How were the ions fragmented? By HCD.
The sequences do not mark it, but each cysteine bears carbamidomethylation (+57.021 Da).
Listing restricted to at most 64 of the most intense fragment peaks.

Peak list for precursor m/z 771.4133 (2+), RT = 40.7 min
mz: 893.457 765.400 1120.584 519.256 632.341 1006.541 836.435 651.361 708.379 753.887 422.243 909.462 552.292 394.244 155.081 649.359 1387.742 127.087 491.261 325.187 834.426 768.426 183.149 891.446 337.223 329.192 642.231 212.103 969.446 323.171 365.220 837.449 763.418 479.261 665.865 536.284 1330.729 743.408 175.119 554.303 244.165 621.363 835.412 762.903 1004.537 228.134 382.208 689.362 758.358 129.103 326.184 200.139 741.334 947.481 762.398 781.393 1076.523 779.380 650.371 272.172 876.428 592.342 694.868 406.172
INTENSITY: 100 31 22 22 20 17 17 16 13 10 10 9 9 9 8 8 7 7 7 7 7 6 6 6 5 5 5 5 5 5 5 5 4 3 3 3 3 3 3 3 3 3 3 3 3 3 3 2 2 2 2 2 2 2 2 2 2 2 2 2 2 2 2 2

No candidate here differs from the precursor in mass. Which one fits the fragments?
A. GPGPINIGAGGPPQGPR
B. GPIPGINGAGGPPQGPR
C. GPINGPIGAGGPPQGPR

Answer: A
Compare the matched b and y ions: 19 for A, 15 for B and 16 for C.

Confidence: firm
Ion assignments:
ion	m/z
y1	175.119
y2	272.172
y3	329.192
y5	554.303
y6	651.361
y7	708.379
y8	765.400
y9	836.435
y10	893.457
y11	1006.541
y12	1120.584
y14	1330.729
y14^2	665.865
y15	1387.742
b2	155.081
b3	212.103
b5	422.243
b6	536.284
b7	649.359
y10-17	876.428
b6-17	519.256
b7-17	632.341
b8-17	689.362
a2	127.087
a5	394.244
precursor-18^2	762.398
precursor-17^2	762.903
int IN-28	200.139
int IN	228.134
int PPQ	323.171
int PIN	325.187
int PGPI	365.220
int GPIN	382.208
int PGPIN	479.261
int PGPINI	592.342